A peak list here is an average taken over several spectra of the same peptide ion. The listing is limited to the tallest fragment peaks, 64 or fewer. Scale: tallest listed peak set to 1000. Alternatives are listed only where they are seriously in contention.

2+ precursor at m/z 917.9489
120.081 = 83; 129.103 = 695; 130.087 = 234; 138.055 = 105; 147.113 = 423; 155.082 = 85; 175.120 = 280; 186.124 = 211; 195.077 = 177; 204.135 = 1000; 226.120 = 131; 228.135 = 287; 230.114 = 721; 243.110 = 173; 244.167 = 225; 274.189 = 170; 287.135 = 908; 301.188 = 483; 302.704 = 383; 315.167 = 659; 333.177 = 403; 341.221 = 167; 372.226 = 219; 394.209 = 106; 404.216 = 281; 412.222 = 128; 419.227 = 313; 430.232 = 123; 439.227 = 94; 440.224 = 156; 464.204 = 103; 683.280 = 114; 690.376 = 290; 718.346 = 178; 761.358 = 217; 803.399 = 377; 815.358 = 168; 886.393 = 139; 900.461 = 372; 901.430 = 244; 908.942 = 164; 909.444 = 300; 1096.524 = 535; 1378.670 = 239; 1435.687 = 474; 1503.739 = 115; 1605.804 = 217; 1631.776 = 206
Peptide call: TQGLGPANPIASNSTAEGK with a sodium ion in place of a proton (+21.982 Da); the site is not settled [near certain]
Source protein: Probable lipoprotein YiaD (yiaD, P37665) | Protein's organism: Escherichia coli
Fragment matches: 204.135 is y2; 287.135 is b3; 230.114 is b2; 129.103 is y1-H2O; 1096.524 is y11; 1435.687 is y15; 147.113 is y1; 803.399 is y17++; 909.444 is precursor-NH3++; 228.135 is int GLG; 1378.670 is y14; 130.087 is y1-NH3; 1605.804 is y17; 186.124 is y2-H2O; 1631.776 is b17; 718.346 is y15++; 815.358 is y8; 908.942 is precursor-H2O++; 440.224 is b5-NH3; 886.393 is y9; 226.120 is int GPA; 439.227 is b5-H2O; 155.082 is int GP

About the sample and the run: The sample was obtained from Escherichia coli. Fragmentation technique: HCD.